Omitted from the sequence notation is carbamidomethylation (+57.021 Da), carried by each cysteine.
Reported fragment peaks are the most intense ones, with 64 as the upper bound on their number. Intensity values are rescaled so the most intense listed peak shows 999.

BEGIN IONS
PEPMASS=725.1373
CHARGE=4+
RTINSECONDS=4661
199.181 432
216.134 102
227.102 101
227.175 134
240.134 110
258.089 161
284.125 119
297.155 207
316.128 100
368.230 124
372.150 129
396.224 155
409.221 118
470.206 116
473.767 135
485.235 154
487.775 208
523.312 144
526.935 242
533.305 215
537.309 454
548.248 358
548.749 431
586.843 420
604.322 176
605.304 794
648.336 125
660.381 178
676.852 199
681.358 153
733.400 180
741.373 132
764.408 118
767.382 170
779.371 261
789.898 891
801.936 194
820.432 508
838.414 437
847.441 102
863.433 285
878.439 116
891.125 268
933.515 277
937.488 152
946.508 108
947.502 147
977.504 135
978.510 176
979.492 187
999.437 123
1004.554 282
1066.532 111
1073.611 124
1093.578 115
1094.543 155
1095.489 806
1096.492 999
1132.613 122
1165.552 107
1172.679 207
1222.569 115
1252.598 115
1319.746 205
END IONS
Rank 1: LLDEHRPLVVFPEGYQALSKPFGER
How sure: 99%
Next best: n/a
Modifications: none | Formula: C134H205N35O37 | Monoisotopic mass: 2896.5236 Da | Mass error: -1.2 ppm | Cleavages seen: 15 of 24 | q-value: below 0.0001 | Measured neutral mass: 2896.520 Da | Order not fixed by the main ion series: D3-R6, P7-L8, P21-R25
Assigned peaks:
  605.304 y5+
  733.400 y6+
  820.432 y7+
  933.515 y8+
  1004.554 y9+
  1132.613 y10+
  648.336 y11++
  676.852 y12++
  741.373 y13++
  789.898 y14++
  526.935 y14+++
  863.433 y15++
  891.125 y23+++
  227.175 b2+
  764.408 b6+
  487.775 b8++
  1073.611 b9+
  537.309 b9++
  1172.679 b10+
  586.843 b10++
  1319.746 b11+
  660.381 b11++
  801.936 b14++
  947.502 b16++
  199.181 a2+
  216.134 internal-SK
  227.102 internal-PE
  284.125 internal-PEG
Probable second peptide in the scan: NAADLPVPAAGVPCISNDSFR [z=3] - b4+ 372.150, y3+ 409.221, b5+ 485.235, b7+ 681.358, b11+ 977.504, y9+ 1095.489

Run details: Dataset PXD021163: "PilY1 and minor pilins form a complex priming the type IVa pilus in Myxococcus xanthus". Sample from Myxococcus xanthus DK 1622. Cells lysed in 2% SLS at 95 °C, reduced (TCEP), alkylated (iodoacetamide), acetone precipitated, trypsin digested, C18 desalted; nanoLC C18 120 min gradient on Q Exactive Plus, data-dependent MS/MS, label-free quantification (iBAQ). Conditions of this sample: strain: DK1622 derivative. Peptides were generated by digestion with trypsin.